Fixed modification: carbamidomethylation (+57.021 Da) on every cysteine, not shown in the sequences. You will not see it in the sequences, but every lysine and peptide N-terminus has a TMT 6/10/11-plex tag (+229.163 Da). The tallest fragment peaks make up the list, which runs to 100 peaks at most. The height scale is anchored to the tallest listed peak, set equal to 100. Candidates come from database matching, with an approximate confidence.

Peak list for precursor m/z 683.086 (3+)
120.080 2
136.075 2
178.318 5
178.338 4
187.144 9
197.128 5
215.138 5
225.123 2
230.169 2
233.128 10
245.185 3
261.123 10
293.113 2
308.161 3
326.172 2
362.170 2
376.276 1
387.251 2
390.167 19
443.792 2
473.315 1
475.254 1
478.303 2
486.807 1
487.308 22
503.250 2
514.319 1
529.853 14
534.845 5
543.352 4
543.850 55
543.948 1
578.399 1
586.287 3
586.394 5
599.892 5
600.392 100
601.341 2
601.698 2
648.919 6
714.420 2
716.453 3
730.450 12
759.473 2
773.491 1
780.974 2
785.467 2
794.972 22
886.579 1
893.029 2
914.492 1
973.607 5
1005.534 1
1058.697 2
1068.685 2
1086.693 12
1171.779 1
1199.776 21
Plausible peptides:
* KGELSIIPYEITLL (almost certain)
Mods: only the fixed ones
Elemental formula: C91[13C]8H165N17[15N]2O26
Calculated monoisotopic mass: 2046.2382 Da
Bond coverage: 9 of 13
Protein match: Lysine--tRNA ligase (KARS1, Q15046)
Position in protein: 193-206
Taxon: Homo sapiens
Residues whose order the peaks leave open: K1-E3, I11-T12
Interpreted peaks:
b7++	600.392
b6++	543.850
b10++	794.972
b5++	487.308
b7	1199.776
internal-PYE	390.167
b6	1086.693
b9++	730.450
internal-PY-CO	233.128
internal-PY	261.123
internal-IT-CO	187.144
b8++	648.919
internal-IT	215.138
b5	973.607
internal-IT-H2O	197.128
b6-H2O++	534.845
y2	245.185
a6	1058.697
b12-H2O++	893.029
internal-IPYE	503.250
b4++	443.792
whole tag	230.169
b5-H2O++	478.303
internal-YE	293.113
b3++	387.251
imm Y	136.075
b6-H2O	1068.685
b3	773.491
a7	1171.779
b4	886.579

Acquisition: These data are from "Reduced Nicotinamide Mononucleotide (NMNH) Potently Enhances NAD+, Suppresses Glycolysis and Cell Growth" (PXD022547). This one is from Homo sapiens. The sample: material: cultured cells. Protease for the digest: trypsin. Data were collected with HCD fragmentation on Orbitrap Fusion Lumos.